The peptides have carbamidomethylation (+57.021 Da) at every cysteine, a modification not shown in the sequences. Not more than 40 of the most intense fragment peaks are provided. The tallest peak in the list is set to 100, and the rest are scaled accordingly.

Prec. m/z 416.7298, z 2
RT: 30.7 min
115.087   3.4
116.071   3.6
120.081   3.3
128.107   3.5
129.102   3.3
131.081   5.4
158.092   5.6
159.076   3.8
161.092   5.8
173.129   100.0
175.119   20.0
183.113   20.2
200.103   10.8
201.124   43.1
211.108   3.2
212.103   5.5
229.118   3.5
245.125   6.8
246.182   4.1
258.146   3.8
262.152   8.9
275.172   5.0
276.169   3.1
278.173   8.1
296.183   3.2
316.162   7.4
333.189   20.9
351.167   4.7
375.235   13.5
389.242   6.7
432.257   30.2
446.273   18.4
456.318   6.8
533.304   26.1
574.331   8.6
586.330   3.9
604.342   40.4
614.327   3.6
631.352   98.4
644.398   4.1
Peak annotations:
* 175.119 = y_1 +R
* 262.152 = y_2 +S
* 375.235 = y_3 +I
* 446.273 = y_4 +A
* 533.304 = y_5 +S
* 604.342 = y_6 +A
* 229.118 = b_2 +EV
* 158.092 = y_1-NH3
* 245.125 = y_2-NH3
* 586.330 = y_6-H2O
* 211.108 = b_2-H2O
* 201.124 = a_2
* 258.146 = internal VAS
Peptide matches:
#1 EVASAISR	almost certain
Modifications: none; Calculated monoisotopic mass: 831.4450 Da; Explained intensity: 34%; Organism: Mycobacterium tuberculosis; Stretches of unproven order: E1-V2

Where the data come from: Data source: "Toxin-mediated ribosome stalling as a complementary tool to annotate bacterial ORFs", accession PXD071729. Sampled organism(s): Mycobacterium tuberculosis H37Rv. Proteins were cut into peptides with trypsin. MS/MS acquired on Orbitrap Eclipse.